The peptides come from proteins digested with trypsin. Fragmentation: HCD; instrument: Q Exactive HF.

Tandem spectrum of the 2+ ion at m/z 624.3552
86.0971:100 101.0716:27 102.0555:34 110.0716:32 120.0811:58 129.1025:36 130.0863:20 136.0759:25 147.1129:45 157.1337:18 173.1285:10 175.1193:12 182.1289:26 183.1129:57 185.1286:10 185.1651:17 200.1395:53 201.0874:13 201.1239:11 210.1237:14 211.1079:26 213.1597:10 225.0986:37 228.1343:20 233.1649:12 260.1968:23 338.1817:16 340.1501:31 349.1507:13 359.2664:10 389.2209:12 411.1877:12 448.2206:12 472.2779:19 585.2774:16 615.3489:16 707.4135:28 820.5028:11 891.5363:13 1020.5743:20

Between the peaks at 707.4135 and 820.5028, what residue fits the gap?
For a gap of 113.0893, the match is leucine or isoleucine (L/I), with residue mass 113.0841.

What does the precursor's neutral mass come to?
The calculation (m/z − 1.00728) × 2 returns 1246.696 Da.

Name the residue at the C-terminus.
Residue: lysine (K).

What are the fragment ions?
y1	147.1129
y2	260.1968
y3	359.2664
y6	707.4135
y7	820.5028
y8	891.5363
y9	1020.5743
b2	228.1343
y1-H2O	129.1025
y1-NH3	130.0863
b2-H2O	210.1237
b2-NH3	211.1079
b3-NH3	340.1501
b4-NH3	411.1877
a1	101.0716
a2	200.1395
prec-H2O++	615.3489
internal AI-CO	157.1337
internal AI	185.1286
internal VL-CO	185.1651
internal EA	201.0874
internal VL	213.1597
internal NSF	349.1507
internal NSFV	448.2206
immonium L/I	86.0971
immonium E	102.0555
immonium F	120.0811

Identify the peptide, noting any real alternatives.
QVEAINSFVLK
ID confidence: very high
Other contenders: n/a